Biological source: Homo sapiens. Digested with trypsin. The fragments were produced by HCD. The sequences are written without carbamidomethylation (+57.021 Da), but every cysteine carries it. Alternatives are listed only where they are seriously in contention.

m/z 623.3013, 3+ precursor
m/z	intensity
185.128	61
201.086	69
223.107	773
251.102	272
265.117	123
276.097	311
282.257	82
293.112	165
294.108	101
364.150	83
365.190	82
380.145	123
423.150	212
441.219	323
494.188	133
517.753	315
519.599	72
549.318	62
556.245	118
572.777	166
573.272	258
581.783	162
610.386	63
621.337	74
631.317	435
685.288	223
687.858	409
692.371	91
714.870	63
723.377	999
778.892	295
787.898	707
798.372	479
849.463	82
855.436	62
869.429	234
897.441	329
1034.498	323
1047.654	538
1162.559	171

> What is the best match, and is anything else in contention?
[Carbamyl]-SYEALVQHVIEDHER [99%]

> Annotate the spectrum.
int AL 185.128
int EA 201.086
int YE-CO 265.117
b2-H2O 276.097
int YE 293.112
b2 294.108
int YEA 364.150
int VQH 365.190
b3 423.150
y3 441.219
b4 494.188
y8(2+) 517.753
y4 556.245
y9-H2O(2+) 572.777
y9-NH3(2+) 573.272
y9(2+) 581.783
y10(2+) 631.317
y5 685.288
y11(2+) 687.858
y12-NH3(2+) 714.870
y12(2+) 723.377
y13-H2O(2+) 778.892
y13(2+) 787.898
y6 798.372
y14(2+) 869.429
y7 897.441
y8 1034.498
y9 1162.559

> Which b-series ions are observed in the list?
b2, b3 and b4.

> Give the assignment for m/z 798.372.
Assignment for m/z 798.372: y6, i.e. the last 6 residues (IEDHER), charge 1+.

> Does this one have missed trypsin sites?
Missed sites: 0.